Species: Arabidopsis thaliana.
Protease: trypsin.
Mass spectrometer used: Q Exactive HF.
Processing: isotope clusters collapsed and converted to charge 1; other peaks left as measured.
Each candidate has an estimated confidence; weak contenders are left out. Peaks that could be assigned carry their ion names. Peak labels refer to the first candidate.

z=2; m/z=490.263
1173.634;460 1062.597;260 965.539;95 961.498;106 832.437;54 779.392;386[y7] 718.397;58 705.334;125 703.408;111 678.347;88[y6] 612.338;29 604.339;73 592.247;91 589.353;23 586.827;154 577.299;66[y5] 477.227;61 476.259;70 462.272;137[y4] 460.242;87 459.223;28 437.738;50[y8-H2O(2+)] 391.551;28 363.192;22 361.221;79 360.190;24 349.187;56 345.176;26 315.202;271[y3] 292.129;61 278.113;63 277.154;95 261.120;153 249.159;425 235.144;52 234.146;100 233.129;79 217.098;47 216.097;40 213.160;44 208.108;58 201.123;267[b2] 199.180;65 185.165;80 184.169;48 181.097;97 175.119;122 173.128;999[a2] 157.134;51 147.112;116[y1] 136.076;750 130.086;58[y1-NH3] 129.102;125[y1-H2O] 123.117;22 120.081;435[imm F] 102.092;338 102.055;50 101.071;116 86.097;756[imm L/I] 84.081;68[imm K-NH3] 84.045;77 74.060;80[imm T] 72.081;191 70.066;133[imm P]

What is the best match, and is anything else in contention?
SLTTDFPAK
Posterior probability: 0.99
Other candidates: none

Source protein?
Acetyl-CoA carboxylase 1 (ACC1, Q38970), residues 850 to 858; it is shared, with other genes numbering 3.